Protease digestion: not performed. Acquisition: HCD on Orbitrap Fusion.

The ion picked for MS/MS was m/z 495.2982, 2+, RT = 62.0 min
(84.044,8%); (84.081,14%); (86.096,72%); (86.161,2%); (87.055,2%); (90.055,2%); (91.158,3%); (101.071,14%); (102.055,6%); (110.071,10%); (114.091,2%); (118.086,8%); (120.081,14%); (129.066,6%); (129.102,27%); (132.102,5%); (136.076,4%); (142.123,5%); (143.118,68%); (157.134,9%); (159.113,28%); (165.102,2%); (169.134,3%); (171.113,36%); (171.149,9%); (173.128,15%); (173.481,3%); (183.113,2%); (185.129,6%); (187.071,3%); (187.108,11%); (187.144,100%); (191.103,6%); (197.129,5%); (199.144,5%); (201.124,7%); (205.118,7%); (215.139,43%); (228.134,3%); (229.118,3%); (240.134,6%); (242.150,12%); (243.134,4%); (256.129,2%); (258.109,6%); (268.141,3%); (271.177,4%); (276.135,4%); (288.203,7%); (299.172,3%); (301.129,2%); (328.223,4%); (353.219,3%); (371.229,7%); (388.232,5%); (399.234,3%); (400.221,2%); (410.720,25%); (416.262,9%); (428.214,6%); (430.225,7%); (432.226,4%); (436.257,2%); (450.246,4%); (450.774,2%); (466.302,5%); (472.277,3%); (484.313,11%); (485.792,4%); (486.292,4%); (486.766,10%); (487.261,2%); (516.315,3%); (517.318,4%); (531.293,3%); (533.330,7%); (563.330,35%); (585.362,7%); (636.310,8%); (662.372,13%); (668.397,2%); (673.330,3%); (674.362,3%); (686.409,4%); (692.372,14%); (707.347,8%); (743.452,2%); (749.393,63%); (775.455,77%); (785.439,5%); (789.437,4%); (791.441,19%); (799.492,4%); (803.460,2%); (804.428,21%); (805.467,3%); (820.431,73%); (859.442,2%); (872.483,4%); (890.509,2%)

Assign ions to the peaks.
y1 +A 90.055, y2 +T 191.103, y5 +KLT 533.330, y6 +E 662.372, y7 +L 775.455, y7^2 388.232, b2 +TI 215.139, b3 +L 328.223, b5 +EK 585.362, b7 +LT 799.492, b8^2 +T 450.774, y8-17^2 436.257, b2-18 197.129, a2 187.144, precursor-18^2 486.292, internal-LEK-18 353.219, internal-LEK 371.229, internal-EKLT 472.277, internal-ILEK 484.313, immonium E-18 84.044, immonium K-17 84.081, immonium L/I 86.096, immonium E 102.055

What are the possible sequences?
TILEKLTTA, 90% / TILEKTLTA, 5%
The order of two neighbouring residues is in doubt.
Probable second peptide in the scan: GLAGEFQRL/2 at m/z 495.77, with y1 132.102, b2 171.113, b3 242.150, y2 288.203, b4 299.172, y3 416.262, b5 428.214, y4 563.330, y5 692.372, y6 749.393, y7 820.431, b8 859.442